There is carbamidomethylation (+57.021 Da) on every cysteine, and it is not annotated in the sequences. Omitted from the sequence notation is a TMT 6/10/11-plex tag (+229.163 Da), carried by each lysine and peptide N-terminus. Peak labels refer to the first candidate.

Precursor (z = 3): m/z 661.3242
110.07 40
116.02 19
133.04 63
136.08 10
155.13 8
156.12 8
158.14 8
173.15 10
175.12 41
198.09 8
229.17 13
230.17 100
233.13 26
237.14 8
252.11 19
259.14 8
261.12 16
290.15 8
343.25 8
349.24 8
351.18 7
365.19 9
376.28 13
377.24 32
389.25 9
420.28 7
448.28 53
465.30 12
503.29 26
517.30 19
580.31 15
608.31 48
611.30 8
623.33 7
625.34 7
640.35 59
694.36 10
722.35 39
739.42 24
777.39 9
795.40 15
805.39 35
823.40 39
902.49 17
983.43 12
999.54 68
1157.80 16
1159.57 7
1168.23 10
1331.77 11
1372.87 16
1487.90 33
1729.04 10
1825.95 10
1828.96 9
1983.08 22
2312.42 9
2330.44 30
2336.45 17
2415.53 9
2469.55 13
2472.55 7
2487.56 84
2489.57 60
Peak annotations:
- 175.12: y1
- 389.25: y3
- 503.29: y4
- 640.35: y5
- 739.42: y6
- 902.49: y7
- 999.54: y8
- 1159.57: y9
- 377.24: b1
- 448.28: b2
- 608.31: b3
- 722.35: b4
- 823.40: b5
- 983.43: b6
- 259.14: y2-NH3
- 623.33: y5-NH3
- 805.39: b5-H2O
- 349.24: a1
- 420.28: a2
- 580.31: a3
- 694.36: a4
- 795.40: a5
- 233.13: int. PY-CO
- 237.14: int. VH
- 252.11: int. HN
- 261.12: int. PY
- 351.18: int. VHN
- 365.19: int. HNI
- 611.30: int. PYVHN
- 110.07: Imm-H
- 133.04: Imm-C(cam)
- 136.08: Imm-Y
- 230.17: tag ion
Call: FACNTCPYVHNITR, secure, 99%
Mods: only the fixed ones; Elemental formula: C83[13C]4H133N24[15N]O24S2; Monoisotopic mass: 1980.9501 Da; Intensity explained: 63%; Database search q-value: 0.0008; From protein: DNA-directed RNA polymerase III subunit RPC10 (POLR3K, Q9Y2Y1); Residues: 23-36; Protein's organism: Homo sapiens; Observed mass: 1980.951 Da; Order not fixed by the main ion series: I12-T13

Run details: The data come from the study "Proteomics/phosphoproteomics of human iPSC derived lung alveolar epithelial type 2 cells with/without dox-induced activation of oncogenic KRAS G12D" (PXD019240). Taxon: Homo sapiens. Sample details: strain: iPSC line with NKX2-1 GFP and SFTPC tdTomato reporters; material: iPSC-derived alveolar epithelial type 2 cells; genotype: doxycycline-inducible KRAS G12D in AAVS1; extract: whole proteome; tmt mix: doxycycline vs vehicle. Proteins were digested with trypsin. The measurements were made on Q Exactive HF-X. Multiply charged fragments may be listed at their singly charged m/z, since the data were charge-deconvoluted.